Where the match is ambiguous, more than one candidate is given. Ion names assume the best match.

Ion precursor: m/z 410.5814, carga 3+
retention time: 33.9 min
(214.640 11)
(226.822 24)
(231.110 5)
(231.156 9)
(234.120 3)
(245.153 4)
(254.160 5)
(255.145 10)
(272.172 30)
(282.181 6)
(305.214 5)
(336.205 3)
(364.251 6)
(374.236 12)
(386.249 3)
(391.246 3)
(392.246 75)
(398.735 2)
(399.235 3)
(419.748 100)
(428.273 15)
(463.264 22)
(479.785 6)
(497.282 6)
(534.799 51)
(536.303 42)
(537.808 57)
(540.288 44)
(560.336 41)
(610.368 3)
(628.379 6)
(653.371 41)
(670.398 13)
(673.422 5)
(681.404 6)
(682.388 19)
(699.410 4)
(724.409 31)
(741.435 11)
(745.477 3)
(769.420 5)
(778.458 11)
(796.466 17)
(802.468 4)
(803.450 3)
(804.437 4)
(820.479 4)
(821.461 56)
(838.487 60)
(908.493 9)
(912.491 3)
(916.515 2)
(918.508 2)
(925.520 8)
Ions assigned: y2 +PR = 272.172, y3 +R = 428.273, y3^2 = 214.640, y5 +LE = 670.398, y6 +A = 741.435, y7 +P = 838.487, y7^2 = 419.748, b1 +[TMTpro]-S = 392.246, b3 +PA = 560.336, b4 +L = 673.422, b5 +E = 802.468, b6^2 +R = 479.785, y2-H2O = 254.160, y2-NH3 = 255.145, y4-NH3 = 540.288, y5-NH3 = 653.371, y6-NH3 = 724.409, y7-H2O = 820.479, y7-NH3 = 821.461, a1 = 364.251, int PAL = 282.181, int LER = 399.235, whole tag = 305.214
Leading candidate: [TMTpro]-SPALERPR
ID confidence: very strong, 99%
Precursor mass error: +0.9 ppm
Explained intensity: 62%
Bond coverage: 6 of 7
Observed mass: 1228.722 Da
Order not shown by the fragments: P7-R8

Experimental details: Sample species: Bdellovibrio bacteriovorus HD100. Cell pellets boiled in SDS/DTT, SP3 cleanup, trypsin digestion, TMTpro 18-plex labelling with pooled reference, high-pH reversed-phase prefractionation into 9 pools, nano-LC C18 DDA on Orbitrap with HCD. Sample details: strain: HD100 and K-12 MG1655; material: cell pellet; genotype: wild type; medium: Ca/HEPES buffer. Proteolysis: trypsin. Run on Orbitrap Fusion Lumos.